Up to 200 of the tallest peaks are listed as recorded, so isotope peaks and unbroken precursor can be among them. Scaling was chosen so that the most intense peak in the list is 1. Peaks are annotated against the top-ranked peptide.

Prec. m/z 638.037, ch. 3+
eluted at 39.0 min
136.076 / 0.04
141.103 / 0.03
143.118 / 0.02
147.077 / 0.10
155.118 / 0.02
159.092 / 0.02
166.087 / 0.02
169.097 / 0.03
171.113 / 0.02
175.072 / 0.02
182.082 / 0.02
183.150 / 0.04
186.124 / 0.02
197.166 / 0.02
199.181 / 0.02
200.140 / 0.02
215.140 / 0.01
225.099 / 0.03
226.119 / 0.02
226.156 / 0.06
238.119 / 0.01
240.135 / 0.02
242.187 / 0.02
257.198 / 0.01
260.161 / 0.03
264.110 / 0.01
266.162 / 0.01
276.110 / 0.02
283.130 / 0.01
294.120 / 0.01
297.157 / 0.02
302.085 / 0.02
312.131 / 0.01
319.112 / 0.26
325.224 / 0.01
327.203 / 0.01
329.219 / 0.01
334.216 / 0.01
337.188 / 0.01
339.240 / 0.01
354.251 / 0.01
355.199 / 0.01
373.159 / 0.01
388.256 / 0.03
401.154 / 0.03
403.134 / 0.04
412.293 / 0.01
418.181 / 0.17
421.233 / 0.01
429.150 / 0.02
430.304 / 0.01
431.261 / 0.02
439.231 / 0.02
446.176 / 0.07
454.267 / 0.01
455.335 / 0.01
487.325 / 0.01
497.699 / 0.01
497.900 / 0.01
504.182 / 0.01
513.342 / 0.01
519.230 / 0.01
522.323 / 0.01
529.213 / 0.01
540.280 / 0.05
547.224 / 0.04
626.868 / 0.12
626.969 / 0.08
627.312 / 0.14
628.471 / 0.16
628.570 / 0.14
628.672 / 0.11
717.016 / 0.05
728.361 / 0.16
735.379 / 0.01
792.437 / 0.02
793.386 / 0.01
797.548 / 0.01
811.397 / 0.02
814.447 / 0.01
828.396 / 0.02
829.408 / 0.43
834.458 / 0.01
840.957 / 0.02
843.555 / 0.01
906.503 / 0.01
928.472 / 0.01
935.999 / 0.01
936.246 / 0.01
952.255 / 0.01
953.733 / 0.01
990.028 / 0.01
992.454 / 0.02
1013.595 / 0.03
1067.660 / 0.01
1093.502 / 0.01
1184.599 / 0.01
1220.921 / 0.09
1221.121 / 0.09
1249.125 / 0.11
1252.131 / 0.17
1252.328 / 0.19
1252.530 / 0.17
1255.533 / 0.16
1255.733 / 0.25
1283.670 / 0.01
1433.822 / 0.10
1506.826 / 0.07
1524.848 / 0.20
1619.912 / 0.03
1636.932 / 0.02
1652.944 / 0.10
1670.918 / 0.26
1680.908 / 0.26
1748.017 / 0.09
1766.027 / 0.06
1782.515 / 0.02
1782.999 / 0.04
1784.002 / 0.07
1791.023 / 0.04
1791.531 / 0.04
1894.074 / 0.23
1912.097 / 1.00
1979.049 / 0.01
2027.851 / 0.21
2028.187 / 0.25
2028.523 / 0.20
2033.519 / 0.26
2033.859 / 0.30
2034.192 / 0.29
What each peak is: 147.08 (y1); 159.09 (imm W); 242.19 (b2); 260.16 (y2); 329.22 (b3); 388.26 (y3); 487.33 (y4); 1013.60 (b8); 1506.83 (b12-H2O); 1524.85 (b12); 1652.94 (b13); 1670.92 (y13); 1748.02 (b14-H2O); 1766.03 (b14); 1784.00 (y14); 1912.10 (precursor)
Leading candidate: KLSKVWRDQHFVKIQ, 90%
Modifications: none
Calculated mass: 1911.0843 Da
Taxon: Homo sapiens
Precursor neutral mass: 1911.089 Da
Residues whose order the peaks leave open: K4-D8, Q9-F11

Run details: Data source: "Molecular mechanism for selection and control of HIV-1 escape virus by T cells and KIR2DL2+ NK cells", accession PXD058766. The study covers Homo sapiens and Human immunodeficiency virus 1. The sample: strain: CD4.221-C*12:02; material: B lymphoblastoid cells; treatment: HIV-1 NL4-3 PolV472A infection; genotype: virus Pol V472A mutant; time: 3 days post infection; extract: HLA class I peptides (W6/32 immunoprecipitation); fraction: even fraction pool. No protease was used to prepare these peptides. Spectra from Q Exactive HF.